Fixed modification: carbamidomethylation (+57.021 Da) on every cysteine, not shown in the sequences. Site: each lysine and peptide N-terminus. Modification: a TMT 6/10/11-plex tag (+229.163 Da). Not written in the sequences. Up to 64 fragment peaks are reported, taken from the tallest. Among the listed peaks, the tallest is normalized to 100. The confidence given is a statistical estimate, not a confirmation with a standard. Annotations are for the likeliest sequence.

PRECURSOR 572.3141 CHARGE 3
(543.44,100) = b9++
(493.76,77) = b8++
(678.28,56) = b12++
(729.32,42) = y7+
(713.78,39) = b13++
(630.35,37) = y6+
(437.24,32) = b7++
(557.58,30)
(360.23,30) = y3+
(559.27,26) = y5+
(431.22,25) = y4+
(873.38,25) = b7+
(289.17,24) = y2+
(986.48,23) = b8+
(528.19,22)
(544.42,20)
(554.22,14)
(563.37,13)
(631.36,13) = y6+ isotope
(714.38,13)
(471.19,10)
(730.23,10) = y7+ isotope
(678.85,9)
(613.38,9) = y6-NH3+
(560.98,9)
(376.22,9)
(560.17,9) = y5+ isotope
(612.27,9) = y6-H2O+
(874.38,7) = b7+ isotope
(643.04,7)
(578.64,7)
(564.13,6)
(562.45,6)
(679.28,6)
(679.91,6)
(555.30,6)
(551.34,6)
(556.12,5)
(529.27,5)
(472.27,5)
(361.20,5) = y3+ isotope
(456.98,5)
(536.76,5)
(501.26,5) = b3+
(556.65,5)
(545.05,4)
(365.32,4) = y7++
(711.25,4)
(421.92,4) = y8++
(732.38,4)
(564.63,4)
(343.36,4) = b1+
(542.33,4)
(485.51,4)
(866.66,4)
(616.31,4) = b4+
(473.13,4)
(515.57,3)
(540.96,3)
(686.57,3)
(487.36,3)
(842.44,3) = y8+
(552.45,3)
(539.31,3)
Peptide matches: {"ISAN[Deamidated]ADAIVAQAANR": 0.95}
Mass error: -0.5 ppm | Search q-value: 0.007

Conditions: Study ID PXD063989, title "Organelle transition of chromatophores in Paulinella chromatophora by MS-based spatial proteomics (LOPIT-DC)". In terms of species, the sample is from Paulinella chromatophora. Sample details: material: cells; channels: 10 differential centrifugation fractions plus whole cell lysate. The digest was prepared with trypsin. The instrument in this experiment was Orbitrap Fusion Lumos; ions were fragmented by CID. Expect fragment mass errors of up to 0.5 m/z.